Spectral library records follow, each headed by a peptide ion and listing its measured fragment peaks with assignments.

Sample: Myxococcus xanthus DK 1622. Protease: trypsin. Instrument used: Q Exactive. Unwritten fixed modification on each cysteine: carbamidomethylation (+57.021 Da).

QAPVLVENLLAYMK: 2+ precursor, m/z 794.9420
(110.072 15.5) (115.087 15.0)
(120.081 65.3) (127.087 14.2)
(129.102 25.5) [y1-H2O] (136.076 17.2) [imm(Y)]
(143.082 12.1) (147.113 23.0) [y1]
(154.097 35.4) (155.082 51.2)
(159.092 6.4) (169.134 100.0)
(172.108 51.9) [a2] (175.119 32.5)
(182.092 46.9) [b2-H2O] (183.149 11.2)
(185.129 22.5) (185.165 19.6)
(187.144 16.0) (197.129 73.4)
(200.103 30.2) [b2] (201.123 7.5)
(211.145 6.6) (213.160 7.9)
(215.139 7.7) (233.165 28.4)
(261.159 19.3) (262.151 7.7)
(272.175 16.7) (278.153 19.3) [y2]
(280.129 27.9) [b3-NH3] (284.197 6.8)
(300.157 13.4) (310.212 42.3) [PVL internal]
(351.203 33.9) (371.192 7.9)
(378.215 7.1) [b4-H2O] (379.198 40.4) [b4-NH3]
(441.217 20.3) [y3] (492.282 7.7) [b5-NH3]
(512.255 31.8) [y4] (625.333 15.1) [y5]
(676.371 7.6) (678.344 6.4)
(695.395 13.2) [y12^2] (778.398 17.7)
(778.900 21.3) (785.941 6.4) [precursor-H2O^2]
(833.449 26.1) [b8-H2O] (846.927 17.6)
(847.432 26.0) (852.467 21.2) [y7]
(897.454 20.1) (920.486 20.4)
(970.994 12.9) (971.498 17.6)
(981.512 46.7) [y8] (1006.507 13.0)
(1064.020 16.8) (1080.570 48.0) [y9]
(1182.575 11.8) (1193.667 49.6) [y10]
(1329.658 16.2) (1389.787 36.8) [y12]
Conf.: high, 99%

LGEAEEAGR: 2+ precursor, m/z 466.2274
(66.843 2.5) (66.847 3.4)
(70.066 16.0) (72.082 12.8)
(84.045 5.3) [imm(E-H2O)] (84.081 4.1)
(86.097 100.0) [imm(L/I)] (88.040 1.1)
(102.056 23.6) [imm(E)] (110.072 6.1)
(115.087 1.8) (129.103 5.6)
(130.050 2.1) (136.076 2.8)
(143.118 7.6) [a2] (155.081 3.0)
(158.093 2.7) [y1-NH3] (159.077 3.5) [GE-CO internal]
(171.113 25.4) [b2] (173.092 3.2) [EA-CO internal]
(175.119 7.5) [y1] (183.077 4.3) [EA-H2O internal]
(187.072 8.7) [GE internal] (201.087 7.8) [EA internal]
(215.138 3.3) (232.141 6.2) [y2]
(241.082 1.0) [EE-H2O internal] (244.627 2.5)
(251.151 1.7) (258.109 6.3) [GEA internal]
(259.093 1.5) [EE internal] (272.162 2.3) [a3]
(286.152 2.0) [y3-NH3] (300.156 8.4) [b3]
(303.178 13.1) [y3] (312.120 2.2)
(344.663 3.2) (371.191 1.8) [b4]
(400.680 1.1) [y8-H2O^2] (405.193 5.9)
(414.210 1.7) [y4-H2O] (432.220 14.9) [y4]
(488.248 7.2) (543.251 3.1) [y5-H2O]
(561.263 18.6) [y5] (632.300 28.9) [y6]
(688.322 4.5) (743.333 2.2) [y7-H2O]
(761.342 10.8) [y7] (800.353 2.2) [y8-H2O]
(818.365 34.0) [y8]
Conf.: high, 99%

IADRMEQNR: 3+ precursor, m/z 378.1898
(84.045 13.2) [imm(E-H2O)] (84.081 16.2)
(86.097 100.0) [imm(L/I)] (88.040 1.4) [imm(D)]
(101.072 1.4) [imm(Q)] (102.055 12.6) [imm(E)]
(104.053 2.2) [imm(M)] (106.032 1.4)
(110.072 13.1) (112.087 6.5) [imm(R-NH3)]
(115.087 3.9) (120.081 4.6)
(129.066 1.4) (129.102 11.2)
(130.050 1.9) (130.086 6.2)
(133.043 1.4) (136.076 5.4)
(138.066 1.7) (143.118 8.6)
(147.113 4.3) (157.133 7.1) [a2]
(158.092 4.9) [y1-NH3] (159.077 1.4) [AD-CO internal]
(166.061 1.3) (175.119 19.7) [y1]
(185.128 1.7) [b2] (187.071 1.4) [AD internal]
(195.113 6.2) (201.124 4.3)
(212.140 1.4) (229.627 1.5)
(245.040 1.3) (246.157 7.3)
(255.107 3.5) (284.104 1.4)
(301.129 6.3) (304.162 4.4)
(312.179 5.4) (326.145 1.5)
(335.529 1.9) (343.174 4.7) [ADR internal]
(360.220 2.4) (361.179 2.0)
(369.226 2.0) (372.167 2.2)
(408.693 1.7) [y6-NH3^2] (417.208 21.0) [y6^2]
(418.191 1.6) (429.761 2.3)
(435.205 1.7) (458.245 1.5)
(466.209 2.3) [y7-NH3^2] (474.719 17.4) [y7^2]
(482.233 9.7) (501.728 1.8) [y8-NH3^2]
(510.238 57.2) [y8^2] (527.291 1.9)
(544.214 1.4) (674.275 1.6)
(677.304 6.8) [y5] (763.031 1.7)
(845.351 1.9)
Conf.: high, 99%